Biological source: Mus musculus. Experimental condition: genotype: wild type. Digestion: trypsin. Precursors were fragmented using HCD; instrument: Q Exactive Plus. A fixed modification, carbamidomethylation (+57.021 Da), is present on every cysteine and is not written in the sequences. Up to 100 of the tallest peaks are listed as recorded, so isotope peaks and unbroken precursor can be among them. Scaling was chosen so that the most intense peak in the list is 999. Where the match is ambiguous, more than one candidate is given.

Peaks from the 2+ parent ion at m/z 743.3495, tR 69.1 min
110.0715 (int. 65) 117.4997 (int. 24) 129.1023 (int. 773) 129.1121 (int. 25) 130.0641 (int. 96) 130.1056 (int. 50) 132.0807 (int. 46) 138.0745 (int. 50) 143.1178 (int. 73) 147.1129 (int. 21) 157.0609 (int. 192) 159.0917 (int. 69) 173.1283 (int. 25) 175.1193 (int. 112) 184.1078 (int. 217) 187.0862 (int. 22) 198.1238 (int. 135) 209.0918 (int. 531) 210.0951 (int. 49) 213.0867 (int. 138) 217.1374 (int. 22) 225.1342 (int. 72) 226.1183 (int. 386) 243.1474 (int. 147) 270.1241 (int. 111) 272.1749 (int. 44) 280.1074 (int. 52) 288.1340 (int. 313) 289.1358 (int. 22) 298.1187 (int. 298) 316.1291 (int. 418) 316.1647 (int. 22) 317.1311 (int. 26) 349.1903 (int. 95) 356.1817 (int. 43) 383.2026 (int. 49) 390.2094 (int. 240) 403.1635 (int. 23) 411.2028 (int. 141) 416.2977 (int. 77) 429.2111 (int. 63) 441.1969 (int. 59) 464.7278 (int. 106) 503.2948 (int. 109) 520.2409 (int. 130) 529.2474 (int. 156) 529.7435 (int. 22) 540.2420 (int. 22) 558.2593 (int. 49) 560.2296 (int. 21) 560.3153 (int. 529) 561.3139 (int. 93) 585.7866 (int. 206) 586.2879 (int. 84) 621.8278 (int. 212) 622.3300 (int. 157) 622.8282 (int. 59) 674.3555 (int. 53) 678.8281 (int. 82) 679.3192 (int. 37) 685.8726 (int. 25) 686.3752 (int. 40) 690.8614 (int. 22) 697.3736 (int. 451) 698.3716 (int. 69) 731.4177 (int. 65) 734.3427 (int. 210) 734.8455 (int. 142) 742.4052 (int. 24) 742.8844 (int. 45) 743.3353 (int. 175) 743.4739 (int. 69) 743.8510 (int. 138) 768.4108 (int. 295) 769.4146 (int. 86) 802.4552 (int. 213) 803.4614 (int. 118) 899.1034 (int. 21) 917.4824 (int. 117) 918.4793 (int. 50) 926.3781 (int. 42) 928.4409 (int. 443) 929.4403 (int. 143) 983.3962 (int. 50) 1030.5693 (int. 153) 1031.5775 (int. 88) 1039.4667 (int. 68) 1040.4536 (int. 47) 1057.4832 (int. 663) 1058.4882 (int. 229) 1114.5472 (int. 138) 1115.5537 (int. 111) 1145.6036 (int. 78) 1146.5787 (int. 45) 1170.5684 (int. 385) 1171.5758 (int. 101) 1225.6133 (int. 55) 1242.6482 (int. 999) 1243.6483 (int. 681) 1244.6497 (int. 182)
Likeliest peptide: EWIECAHGIGGTR
Conf.: 0.99
Modified residues: only the fixed ones; Elemental formula: C63H96N20O20S; Precursor error: +0.9 ppm; Explained intensity: 47%; Source protein: NADH dehydrogenase [ubiquinone] iron-sulfur protein 5 (Ndufs5, Q99LY9); Measured neutral mass: 1484.684 Da; Order not shown by the fragments: G10-T12
Assignments: y10 at 1057.4832, y6 at 560.3153, y7 at 697.3736, y9 at 928.4409, b2 at 316.1291, y11 at 1170.5684, a2 at 288.1340, b2-H2O at 298.1187, y8 at 768.4108, y4 at 390.2094, y10 iso1 at 1058.4882, p-H2O^2 at 734.3427, y11^2 at 585.7866, y10^2 at 529.2474, y9 iso1 at 929.4403, p-H2O^2 iso1 at 734.8455, b3-H2O at 411.2028, y10-H2O^2 at 520.2409, y1 at 175.1193, y5 at 503.2948, y9^2 at 464.7278, y11 iso1 at 1171.5758, y7^2 at 349.1903, y6 iso1 at 561.3139, y8 iso1 at 769.4146, y11^2 iso1 at 586.2879, y12^2 at 678.8281, imm. W at 159.0917, y7 iso1 at 698.3716, y10-H2O at 1039.4667, imm. H at 110.0715, b3 at 429.2111, b8 at 983.3962, b4 at 558.2593, y10-NH3 at 1040.4536, b7 at 926.3781, b2 iso1 at 317.1311, imm. R at 129.1121, internal IEC at 403.1635, a2 iso1 at 289.1358, y3-NH3 at 316.1647, b4-H2O at 540.2420